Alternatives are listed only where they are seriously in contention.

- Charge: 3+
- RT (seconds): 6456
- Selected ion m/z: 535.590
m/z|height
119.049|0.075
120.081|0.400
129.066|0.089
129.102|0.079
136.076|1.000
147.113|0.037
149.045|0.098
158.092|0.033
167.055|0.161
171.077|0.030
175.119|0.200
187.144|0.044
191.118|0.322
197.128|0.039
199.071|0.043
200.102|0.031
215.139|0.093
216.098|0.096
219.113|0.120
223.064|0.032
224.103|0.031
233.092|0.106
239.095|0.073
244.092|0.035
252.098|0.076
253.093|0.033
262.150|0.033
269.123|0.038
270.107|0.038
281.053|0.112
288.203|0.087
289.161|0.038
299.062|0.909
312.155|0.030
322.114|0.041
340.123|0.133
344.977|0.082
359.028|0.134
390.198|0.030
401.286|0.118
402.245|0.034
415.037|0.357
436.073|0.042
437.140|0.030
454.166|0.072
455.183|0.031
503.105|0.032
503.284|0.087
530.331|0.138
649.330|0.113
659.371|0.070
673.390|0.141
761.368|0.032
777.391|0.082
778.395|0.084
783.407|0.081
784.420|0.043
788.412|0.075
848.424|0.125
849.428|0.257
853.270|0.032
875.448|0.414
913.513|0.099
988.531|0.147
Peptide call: YNSDHISEEEIIR (prob. 0.99)
Monoisotopic mass: 1603.7478 Da | Backbone bonds with an ion: 8 of 12 | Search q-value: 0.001 | Measured neutral mass: 1603.748 Da | Order not shown by the fragments: Y1-H5
Fragment annotation: 136.076 (immonium Y) | 158.092 (y1-NH3+) | 175.119 (y1+) | 288.203 (y2+) | 322.114 (int. SDH-H2O) | 340.123 (int. SDH) | 401.286 (y3+) | 454.166 (int. NSDH) | 530.331 (y4+) | 659.371 (y5+) | 788.412 (y6+) | 875.448 (y7+) | 988.531 (y8+)

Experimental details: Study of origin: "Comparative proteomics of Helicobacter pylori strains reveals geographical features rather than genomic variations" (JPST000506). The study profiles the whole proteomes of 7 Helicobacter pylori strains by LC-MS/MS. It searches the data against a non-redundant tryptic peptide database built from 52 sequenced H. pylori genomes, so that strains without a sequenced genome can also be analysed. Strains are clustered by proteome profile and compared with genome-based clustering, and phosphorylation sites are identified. Sample conditions: organism: Helicobacter pylori. Digest: trypsin.